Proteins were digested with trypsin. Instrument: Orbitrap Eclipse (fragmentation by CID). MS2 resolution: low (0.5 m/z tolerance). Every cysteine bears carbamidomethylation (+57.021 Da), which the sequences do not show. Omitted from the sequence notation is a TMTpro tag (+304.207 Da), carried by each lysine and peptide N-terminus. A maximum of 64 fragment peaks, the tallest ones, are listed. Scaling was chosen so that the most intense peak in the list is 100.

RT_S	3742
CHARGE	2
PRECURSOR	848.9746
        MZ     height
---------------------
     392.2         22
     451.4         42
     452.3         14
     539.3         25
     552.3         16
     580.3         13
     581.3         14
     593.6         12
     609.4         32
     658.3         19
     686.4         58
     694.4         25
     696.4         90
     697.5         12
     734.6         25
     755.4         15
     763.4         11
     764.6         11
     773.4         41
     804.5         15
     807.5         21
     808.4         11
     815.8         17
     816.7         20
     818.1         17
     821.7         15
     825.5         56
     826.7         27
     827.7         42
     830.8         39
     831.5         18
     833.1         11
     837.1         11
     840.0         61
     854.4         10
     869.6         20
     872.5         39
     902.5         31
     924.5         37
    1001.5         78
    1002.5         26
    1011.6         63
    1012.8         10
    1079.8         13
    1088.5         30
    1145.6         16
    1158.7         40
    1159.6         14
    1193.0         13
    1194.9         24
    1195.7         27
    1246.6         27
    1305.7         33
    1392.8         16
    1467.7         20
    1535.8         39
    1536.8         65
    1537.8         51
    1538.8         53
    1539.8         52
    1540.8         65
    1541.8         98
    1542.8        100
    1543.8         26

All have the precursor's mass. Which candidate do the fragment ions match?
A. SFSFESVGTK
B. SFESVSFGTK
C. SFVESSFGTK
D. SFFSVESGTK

D, peptide SFFSVESGTK. b and y ions matched to peaks: 14 for A, 13 for B, 12 for C and 19 for D.

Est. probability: 99%
Peak identities: y1 at 451.4, y2 at 552.3, y3 at 609.4, y4 at 696.4, y5 at 825.5, y6 at 924.5, y7 at 1011.6, y8 at 1158.7, y8^2 at 580.3, y9 at 1305.7, b1 at 392.2, b2 at 539.3, b3 at 686.4, b4 at 773.4, b5 at 872.5, b6 at 1001.5, b7 at 1088.5, b8 at 1145.6, b9 at 1246.6, y5-18 at 807.5, b4-18 at 755.4, b5-18 at 854.4, a3 at 658.3, precursor-18^2 at 840.0, y1 isotope at 452.3, y4 isotope at 697.5, y5-18 isotope at 808.4, y5 isotope at 826.7, b6 isotope at 1002.5, y7 isotope at 1012.8, y8 isotope at 1159.6